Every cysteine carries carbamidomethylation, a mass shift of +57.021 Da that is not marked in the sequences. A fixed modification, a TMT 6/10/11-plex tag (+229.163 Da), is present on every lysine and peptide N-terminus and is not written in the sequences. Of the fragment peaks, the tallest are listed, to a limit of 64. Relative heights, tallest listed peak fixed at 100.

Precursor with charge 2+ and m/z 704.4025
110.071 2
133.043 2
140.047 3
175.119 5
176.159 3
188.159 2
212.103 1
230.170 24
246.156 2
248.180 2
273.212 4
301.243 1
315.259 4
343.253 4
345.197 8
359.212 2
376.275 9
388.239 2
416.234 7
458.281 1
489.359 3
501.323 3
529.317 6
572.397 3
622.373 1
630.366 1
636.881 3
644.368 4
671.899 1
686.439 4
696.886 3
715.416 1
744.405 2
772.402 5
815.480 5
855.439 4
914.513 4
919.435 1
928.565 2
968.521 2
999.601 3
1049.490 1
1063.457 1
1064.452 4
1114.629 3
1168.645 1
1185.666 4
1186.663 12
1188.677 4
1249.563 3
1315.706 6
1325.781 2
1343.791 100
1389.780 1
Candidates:
- DAIENM(ox)IK, 99%
Mods: oxidation on M6; Error: +4.2 ppm; Bond coverage: 6 of 7; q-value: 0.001; Protein match: Stress-70 protein, mitochondrial (NEMVEDRAFT_v1g86017, A7RLN7); Position in protein: 515-522; Species: Nematostella vectensis; Neutral mass: 1406.790 Da; Residues whose order the peaks leave open: E4-N5
Ions assigned: intact tag at 230.170, y1 at 376.275, b1 at 345.197, b2 at 416.234, b3 at 529.317, b5 at 772.402, y5-CH4SO at 815.480, y4-CH4SO at 686.439, b6-CH4SO at 855.439, y7-CH4SO at 999.601, y2 at 489.359, a3 at 501.323, y3-CH4SO at 572.397, a5 at 744.405, b7-CH4SO at 968.521, a2 at 388.239, y6-CH4SO at 928.565, b6 at 919.435

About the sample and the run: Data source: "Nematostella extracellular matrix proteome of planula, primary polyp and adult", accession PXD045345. The biological source of the sample is Nematostella vectensis. The sample: material: decellularized mesoglea (extracellular matrix). The protease used was trypsin. Which instrument? Q Exactive.